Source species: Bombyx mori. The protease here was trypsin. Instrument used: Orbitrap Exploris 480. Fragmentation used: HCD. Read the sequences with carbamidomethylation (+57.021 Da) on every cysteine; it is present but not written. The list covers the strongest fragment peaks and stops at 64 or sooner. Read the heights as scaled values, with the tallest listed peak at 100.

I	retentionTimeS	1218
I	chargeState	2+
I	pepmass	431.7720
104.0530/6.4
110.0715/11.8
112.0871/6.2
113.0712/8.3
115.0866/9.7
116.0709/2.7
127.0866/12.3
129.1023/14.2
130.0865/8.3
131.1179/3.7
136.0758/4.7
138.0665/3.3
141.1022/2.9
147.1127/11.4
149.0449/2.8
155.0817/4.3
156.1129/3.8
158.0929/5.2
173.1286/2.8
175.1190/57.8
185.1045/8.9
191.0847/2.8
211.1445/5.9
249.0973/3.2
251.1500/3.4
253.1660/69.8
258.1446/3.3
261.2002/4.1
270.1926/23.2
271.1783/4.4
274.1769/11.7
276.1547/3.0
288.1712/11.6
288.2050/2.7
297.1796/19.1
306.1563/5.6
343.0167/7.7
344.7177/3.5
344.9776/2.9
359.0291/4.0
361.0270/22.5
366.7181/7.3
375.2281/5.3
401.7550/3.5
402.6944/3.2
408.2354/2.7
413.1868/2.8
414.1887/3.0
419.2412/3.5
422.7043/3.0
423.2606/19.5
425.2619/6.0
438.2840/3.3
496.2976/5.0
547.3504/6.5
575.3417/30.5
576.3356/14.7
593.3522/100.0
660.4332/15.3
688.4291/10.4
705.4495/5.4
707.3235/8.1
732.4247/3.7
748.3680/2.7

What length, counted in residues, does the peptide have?
The peptide has 7 residues.

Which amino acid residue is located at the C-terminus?
Arginine (R)

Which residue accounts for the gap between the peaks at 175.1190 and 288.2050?
Observed difference: 113.0860. Matching residue: leucine or isoleucine (L/I). Residue mass: 113.0841.

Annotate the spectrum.
110.0715: imm H
112.0871: imm R-NH3
158.0929: y1-NH3
175.1190: y1
251.1500: internal-HI
253.1660: b2-NH3
270.1926: b2
271.1783: y2-NH3
288.1712: b5²⁺
288.2050: y2
297.1796: y5²⁺
306.1563: internal-PAH
344.7177: b6²⁺
366.7181: y6-NH3²⁺
375.2281: y6²⁺
408.2354: y3-NH3
419.2412: internal-PAHI
423.2606: prec-NH3²⁺
425.2619: y3
438.2840: b4
496.2976: y4
547.3504: a5
575.3417: b5
576.3356: y5-NH3
593.3522: y5
660.4332: a6
688.4291: b6
732.4247: y6-NH3

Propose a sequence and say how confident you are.
LRPAHIR
Posterior probability: 99%

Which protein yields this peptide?
Gephyrin (BmGphn, A0A2Z6BY24), residues 393 to 399.